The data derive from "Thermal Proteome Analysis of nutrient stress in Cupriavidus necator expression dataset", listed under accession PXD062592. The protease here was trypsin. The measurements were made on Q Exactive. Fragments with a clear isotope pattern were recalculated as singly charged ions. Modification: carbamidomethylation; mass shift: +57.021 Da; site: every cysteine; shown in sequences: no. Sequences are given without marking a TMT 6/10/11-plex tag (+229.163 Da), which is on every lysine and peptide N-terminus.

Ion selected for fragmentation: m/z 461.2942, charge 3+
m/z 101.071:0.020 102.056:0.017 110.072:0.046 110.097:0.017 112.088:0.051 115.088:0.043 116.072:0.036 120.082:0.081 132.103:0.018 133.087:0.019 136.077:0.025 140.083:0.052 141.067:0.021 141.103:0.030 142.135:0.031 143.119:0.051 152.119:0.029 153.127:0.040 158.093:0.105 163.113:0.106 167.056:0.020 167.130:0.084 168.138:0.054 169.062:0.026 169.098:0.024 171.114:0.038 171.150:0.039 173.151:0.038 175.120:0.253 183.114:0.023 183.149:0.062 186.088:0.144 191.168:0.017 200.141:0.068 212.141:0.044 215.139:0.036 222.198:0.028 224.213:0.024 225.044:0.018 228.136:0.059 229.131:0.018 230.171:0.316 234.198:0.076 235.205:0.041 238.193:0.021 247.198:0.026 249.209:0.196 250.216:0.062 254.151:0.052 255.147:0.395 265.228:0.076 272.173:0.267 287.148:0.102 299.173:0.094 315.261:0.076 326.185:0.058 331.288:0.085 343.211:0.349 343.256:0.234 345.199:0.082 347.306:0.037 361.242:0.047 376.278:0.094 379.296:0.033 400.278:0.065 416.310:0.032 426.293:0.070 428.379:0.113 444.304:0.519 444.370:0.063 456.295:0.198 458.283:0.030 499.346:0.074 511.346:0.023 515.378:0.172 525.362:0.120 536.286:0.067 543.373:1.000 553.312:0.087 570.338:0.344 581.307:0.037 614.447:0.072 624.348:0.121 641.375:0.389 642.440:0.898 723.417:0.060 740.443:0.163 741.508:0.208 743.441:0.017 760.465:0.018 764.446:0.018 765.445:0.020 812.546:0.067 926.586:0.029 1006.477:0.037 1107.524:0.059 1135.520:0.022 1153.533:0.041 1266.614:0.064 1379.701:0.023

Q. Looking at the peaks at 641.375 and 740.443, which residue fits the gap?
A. gap=99.068; residue=valine (V); residue mass=99.068

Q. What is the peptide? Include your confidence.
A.
* LTVVVANLAPR: confident, 99%

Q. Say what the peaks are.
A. 175.120 = y1 +R | 272.173 = y2 +P | 343.211 = y3 +A | 456.295 = y4 +L | 570.338 = y5 +N | 641.375 = y6 +A | 740.443 = y7 +V | 343.256 = b1 +L | 444.304 = b2 +T | 543.373 = b3 +V | 642.440 = b4 +V | 741.508 = b5 +V | 812.546 = b6 +A | 926.586 = b7 +N | 158.093 = y1-NH3 | 255.147 = y2-NH3 | 326.185 = y3-NH3 | 553.312 = y5-NH3 | 624.348 = y6-NH3 | 723.417 = y7-NH3 | 426.293 = b2-H2O | 525.362 = b3-H2O | 315.261 = a1 | 416.310 = a2 | 515.378 = a3 | 614.447 = a4 | 141.103 = int AP-CO | 143.119 = int VA-CO | 169.098 = int AP | 171.114 = int VA | 186.088 = int AN | 200.141 = int NL-CO | 228.136 = int NL | 299.173 = int ANL | 112.088 = imm(R-NH3) | 230.171 = tag ion

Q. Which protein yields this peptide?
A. Methionine--tRNA ligase (metG, Q0K7K0), residues 635 to 645.

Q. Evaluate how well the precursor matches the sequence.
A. A theoretical m/z of 461.2958 puts the error at -3.5 ppm.

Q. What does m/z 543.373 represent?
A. Ion b3 is the peak at m/z 543.373: the first 3 residues (LTV), charge 1+.